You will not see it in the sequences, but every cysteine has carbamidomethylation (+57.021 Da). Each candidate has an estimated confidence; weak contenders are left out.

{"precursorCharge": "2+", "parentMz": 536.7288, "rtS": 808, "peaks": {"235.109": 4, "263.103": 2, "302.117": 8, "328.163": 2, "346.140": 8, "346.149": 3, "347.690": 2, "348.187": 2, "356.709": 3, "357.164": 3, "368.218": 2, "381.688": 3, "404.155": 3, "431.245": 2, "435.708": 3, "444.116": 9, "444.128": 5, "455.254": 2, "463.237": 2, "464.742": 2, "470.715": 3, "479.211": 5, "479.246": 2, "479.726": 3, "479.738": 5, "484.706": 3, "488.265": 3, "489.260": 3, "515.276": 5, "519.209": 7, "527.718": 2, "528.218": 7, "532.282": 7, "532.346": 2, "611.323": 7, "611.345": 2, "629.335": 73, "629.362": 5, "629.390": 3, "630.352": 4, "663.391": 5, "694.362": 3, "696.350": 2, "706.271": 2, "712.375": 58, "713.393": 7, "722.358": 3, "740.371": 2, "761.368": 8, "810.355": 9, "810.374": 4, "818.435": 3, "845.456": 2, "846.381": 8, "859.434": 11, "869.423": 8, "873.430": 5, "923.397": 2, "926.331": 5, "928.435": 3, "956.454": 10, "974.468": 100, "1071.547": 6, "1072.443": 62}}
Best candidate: DFT(ph)PNRDK
Match confidence: 99%
Competing matches: nothing close
Chemical formula: C42H66N13O18P
Calculated monoisotopic mass: 1071.4386 Da
Mass error: +4.1 ppm
Share of listed intensity explained: 49%
Cleavages seen: 5 of 7
Taxon: Homo sapiens
Observed mass: 1071.443 Da
Order taken from the database: N5-D7
Annotated peaks: y5 629.335, precursor 1072.443, y6-H3PO4 712.375, y7-H3PO4 859.434, y6 810.355, b3 444.116, b3-H3PO4 346.140, y5-H2O 611.323, precursor-NH3++ 528.218, y4 532.282, y7++ 479.211, b7 926.331, a2 235.109, b2 263.103, precursor-H2O++ 527.718

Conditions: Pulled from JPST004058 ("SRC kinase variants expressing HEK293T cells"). Sample from Homo sapiens. The sample: strain: HEK293T; material: cell lysate; extract: TiO2 phosphopeptide enrichment. Proteins were proteolysed with trypsin.